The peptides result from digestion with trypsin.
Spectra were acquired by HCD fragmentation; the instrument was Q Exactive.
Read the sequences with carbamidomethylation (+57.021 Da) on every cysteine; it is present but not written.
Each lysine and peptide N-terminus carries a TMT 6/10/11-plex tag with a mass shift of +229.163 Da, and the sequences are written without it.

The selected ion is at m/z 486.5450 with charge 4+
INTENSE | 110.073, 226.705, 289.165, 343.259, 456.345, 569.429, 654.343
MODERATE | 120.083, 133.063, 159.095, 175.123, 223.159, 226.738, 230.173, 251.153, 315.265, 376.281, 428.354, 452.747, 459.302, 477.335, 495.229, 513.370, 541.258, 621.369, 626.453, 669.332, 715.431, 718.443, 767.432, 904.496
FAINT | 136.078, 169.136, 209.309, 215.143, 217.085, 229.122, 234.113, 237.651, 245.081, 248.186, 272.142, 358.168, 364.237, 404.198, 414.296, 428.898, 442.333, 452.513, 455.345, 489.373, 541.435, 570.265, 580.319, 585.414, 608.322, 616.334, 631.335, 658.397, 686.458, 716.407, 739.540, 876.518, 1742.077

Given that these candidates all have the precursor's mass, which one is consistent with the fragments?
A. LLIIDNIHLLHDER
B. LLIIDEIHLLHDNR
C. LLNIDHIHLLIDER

B - LLIIDEIHLLHDNR. A count of matched b and y ions gives 6 for A, 12 for B and 3 for C.

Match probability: 99%
Assigned peaks: 110.073 [H immonium], 175.123 [y1], 217.085 [internal DE-CO], 223.159 [internal IH-CO], 229.122 [internal ID], 230.173 [intact tag], 245.081 [internal DE], 251.153 [internal IH], 272.142 [y2-NH3], 289.165 [y2], 315.265 [a1], 343.259 [b1], 358.168 [internal IDE], 364.237 [internal IHL], 404.198 [y3], 428.354 [a2], 452.747 [y7(2+)], 456.345 [b2], 495.229 [internal DEIH], 541.258 [y4], 541.435 [a3], 569.429 [b3], 631.335 [y10(2+)], 654.343 [y5], 767.432 [y6], 876.518 [b13-NH3(2+)], 904.496 [y7]